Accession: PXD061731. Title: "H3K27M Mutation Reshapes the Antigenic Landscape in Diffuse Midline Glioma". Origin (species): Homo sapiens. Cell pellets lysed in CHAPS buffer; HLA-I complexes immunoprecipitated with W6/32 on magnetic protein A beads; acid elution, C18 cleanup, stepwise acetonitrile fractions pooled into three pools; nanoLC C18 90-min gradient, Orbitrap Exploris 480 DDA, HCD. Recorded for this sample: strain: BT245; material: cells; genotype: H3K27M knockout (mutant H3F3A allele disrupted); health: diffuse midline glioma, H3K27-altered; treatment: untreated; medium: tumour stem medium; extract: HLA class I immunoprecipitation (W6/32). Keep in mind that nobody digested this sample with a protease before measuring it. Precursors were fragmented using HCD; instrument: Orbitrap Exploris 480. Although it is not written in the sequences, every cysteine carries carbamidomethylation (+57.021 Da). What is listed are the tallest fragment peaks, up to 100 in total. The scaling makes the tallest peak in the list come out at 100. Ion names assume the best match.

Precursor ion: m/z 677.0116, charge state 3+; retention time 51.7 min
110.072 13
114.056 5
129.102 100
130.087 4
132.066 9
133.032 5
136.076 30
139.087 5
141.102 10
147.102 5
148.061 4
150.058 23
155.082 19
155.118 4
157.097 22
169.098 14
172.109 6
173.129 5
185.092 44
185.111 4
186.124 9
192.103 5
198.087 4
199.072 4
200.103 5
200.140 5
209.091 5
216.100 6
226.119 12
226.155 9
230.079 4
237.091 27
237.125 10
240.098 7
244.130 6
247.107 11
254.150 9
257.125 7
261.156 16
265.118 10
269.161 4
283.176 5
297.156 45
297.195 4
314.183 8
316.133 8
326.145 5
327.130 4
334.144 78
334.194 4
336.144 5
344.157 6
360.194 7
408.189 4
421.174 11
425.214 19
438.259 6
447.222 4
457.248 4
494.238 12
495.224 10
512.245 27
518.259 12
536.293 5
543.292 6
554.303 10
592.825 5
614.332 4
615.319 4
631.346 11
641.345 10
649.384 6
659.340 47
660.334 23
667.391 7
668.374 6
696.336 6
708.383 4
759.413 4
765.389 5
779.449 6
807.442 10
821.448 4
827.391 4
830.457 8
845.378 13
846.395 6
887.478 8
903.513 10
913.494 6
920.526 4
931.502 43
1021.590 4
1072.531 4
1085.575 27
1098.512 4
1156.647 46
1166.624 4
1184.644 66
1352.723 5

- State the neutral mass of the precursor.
  It comes to 2028.013 Da, via (m/z − 1.00728) × 3.

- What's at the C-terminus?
  Methionine (M)

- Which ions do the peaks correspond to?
  imm(Y) at 136.076, y(1) at 150.058, y(2) at 237.091, a(2) at 237.125, b(2)-H2O at 247.107, int(PGV) at 254.150, b(2) at 265.118, int(PAQ) at 297.156, y(3)-H2O at 316.133, int(QQS-H2O) at 326.145, y(3) at 334.144, int(QQS) at 344.157, b(3)-H2O at 360.194, y(4) at 421.174, int(PAQQ) at 425.214, b(4)-H2O at 457.248, int(PAQQS) at 512.245, b(10)^2+ at 543.292, int(PRQAT) at 554.303, b(11)^2+ at 592.825, b(5)-NH3 at 614.332, b(12)^2+ at 641.345, b(6) at 759.413, b(7) at 830.457, y(8) at 845.378, b(8)-H2O at 913.494, b(8) at 931.502, b(10) at 1085.575, y(11) at 1098.512, a(11) at 1156.647, b(11)-H2O at 1166.624, b(11) at 1184.644, b(13) at 1352.723

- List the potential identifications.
  YTLPRQATPGVPAQQSPSM [99%]